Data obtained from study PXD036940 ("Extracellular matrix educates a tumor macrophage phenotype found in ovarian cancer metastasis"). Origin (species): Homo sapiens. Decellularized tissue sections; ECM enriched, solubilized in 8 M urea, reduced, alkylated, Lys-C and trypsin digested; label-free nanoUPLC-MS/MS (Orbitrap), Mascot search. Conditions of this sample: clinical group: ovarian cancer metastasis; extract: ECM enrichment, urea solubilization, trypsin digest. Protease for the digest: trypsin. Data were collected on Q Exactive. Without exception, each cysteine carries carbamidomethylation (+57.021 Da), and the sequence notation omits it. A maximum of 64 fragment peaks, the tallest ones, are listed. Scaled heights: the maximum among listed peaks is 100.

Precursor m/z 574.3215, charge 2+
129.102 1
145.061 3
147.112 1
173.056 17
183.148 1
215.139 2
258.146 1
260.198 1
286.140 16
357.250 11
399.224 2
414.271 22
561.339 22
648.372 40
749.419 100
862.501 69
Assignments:
  147.112 y1
  260.198 y2
  357.250 y3
  414.271 y4
  561.339 y5
  648.372 y6
  749.419 y7
  862.501 y8
  173.056 b1
  286.140 b2
  399.224 b3
  129.102 y1-H2O
  145.061 a1
  258.146 a2
  215.139 int. LT
Peptide: [Carbamyl]-ELLTSFGPLK (confidence 0.90)
Modifications: carbamylation on the N-terminus; Formula: C53H86N12O16; Monoisotopic mass: 1146.6285 Da; Precursor mass error: -0.0 ppm; Cleavages seen: 9 of 9; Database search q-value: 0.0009